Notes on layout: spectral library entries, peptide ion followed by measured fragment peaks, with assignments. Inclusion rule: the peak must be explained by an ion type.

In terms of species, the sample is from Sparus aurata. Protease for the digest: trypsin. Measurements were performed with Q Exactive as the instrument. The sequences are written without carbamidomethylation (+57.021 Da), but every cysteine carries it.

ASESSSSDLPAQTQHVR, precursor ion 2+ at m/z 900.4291
[175.118, 7] y1
[640.349, 9] y5
[936.499, 100] y8
[1049.582, 13] y9
[1164.607, 9] y10
[1251.639, 10] y11
[1338.676, 13] y12
[1425.697, 7] y13
Conf.: confident, 99%

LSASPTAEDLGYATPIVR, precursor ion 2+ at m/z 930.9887
[171.112, 13] LG internal
[175.119, 28] y1
[181.097, 10] PT-18 internal
[183.112, 22] b2-18
[199.107, 13] PT internal
[201.123, 18] b2
[246.108, 9] SAS internal
[254.149, 27] b3-18
[272.160, 11] b3
[359.191, 18] b4
[399.186, 19] PTAE internal
[467.296, 17] y4-17
[484.323, 57] y4
[514.213, 27] PTAED internal
[585.372, 33] y5
[656.406, 43] y6
[751.893, 32] y14^2
[819.470, 27] y7
[876.492, 100] y8
[989.572, 42] y9
[1104.602, 67] y10
[1233.650, 56] y11
[1304.682, 24] y12
[1405.731, 21] y13
[1484.775, 18] y14-18
[1502.779, 88] y14
Conf.: confident, 99%

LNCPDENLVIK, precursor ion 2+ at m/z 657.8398
[102.055, 33] imm(E)
[129.101, 49] y1-18
[130.085, 30] y1-17
[133.042, 65] imm(C(cam))
[147.112, 63] y1
[200.138, 23] a2
[211.106, 29] b2-17
[228.132, 81] b2
[260.195, 22] y2
[388.162, 23] b3
[464.257, 14] y8^2
[544.272, 24] y9^2
[569.251, 17] PDENL internal
[668.320, 19] PDENLV internal
[715.430, 13] y6
[830.457, 17] y7
[927.504, 100] y8
[1087.534, 18] y9
Conf.: confident, 99%